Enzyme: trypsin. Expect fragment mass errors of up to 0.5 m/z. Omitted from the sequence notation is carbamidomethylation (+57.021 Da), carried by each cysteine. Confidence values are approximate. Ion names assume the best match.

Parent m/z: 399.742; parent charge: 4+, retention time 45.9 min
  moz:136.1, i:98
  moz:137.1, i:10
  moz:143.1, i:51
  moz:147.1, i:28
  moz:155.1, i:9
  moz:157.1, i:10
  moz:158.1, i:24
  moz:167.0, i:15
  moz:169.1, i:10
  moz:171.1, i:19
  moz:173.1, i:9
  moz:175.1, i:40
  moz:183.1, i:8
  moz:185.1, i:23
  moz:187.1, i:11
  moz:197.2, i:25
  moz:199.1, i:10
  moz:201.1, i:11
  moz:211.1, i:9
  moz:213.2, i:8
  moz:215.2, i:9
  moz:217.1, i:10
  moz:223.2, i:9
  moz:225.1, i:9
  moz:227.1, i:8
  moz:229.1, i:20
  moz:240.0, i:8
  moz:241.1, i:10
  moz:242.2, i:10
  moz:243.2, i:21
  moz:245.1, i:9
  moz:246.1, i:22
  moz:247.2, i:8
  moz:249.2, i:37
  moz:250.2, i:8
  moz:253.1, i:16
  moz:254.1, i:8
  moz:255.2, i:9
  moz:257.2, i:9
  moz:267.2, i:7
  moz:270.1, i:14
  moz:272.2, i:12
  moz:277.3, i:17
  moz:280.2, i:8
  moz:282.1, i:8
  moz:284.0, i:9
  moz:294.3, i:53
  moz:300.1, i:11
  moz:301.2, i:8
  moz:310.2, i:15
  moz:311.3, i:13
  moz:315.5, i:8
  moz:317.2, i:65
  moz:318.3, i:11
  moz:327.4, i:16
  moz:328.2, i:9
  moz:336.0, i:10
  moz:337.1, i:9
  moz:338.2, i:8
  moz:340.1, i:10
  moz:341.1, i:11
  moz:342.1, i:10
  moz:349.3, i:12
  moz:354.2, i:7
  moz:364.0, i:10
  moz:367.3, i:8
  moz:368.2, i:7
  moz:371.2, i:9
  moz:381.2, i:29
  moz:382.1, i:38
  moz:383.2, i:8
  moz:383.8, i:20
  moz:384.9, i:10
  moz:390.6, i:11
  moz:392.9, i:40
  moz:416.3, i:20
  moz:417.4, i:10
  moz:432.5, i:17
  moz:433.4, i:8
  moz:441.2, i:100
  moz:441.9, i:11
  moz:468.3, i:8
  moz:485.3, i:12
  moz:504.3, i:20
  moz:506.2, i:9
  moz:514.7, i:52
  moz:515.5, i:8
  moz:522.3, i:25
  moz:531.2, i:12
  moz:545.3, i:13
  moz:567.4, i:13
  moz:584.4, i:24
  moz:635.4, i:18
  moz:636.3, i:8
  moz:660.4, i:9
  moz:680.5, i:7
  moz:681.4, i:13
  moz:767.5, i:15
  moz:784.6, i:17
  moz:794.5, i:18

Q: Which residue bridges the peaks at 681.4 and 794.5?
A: Here the gap is 113.1, a match for leucine or isoleucine (L/I) with its residue mass of 113.1.

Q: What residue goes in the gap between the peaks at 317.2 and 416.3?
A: Subtraction gives 99.1, which matches the residue mass of valine (V) (99.1).

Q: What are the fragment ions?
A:
- y(1), 175.1
- y(2), 246.1
- y(3), 317.2
- y(4), 416.3
- b(2), 257.2
- b(4), 485.3
- b(6), 681.4
- b(7), 794.5
- y(1)-H2O, 157.1
- b(3)-H2O, 354.2
- b(4)-NH3, 468.3

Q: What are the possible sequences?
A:
1. KKDIPVLVATDVAAR (very strong, 99%)

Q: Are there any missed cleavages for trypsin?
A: 2 missed: after K1 and K2.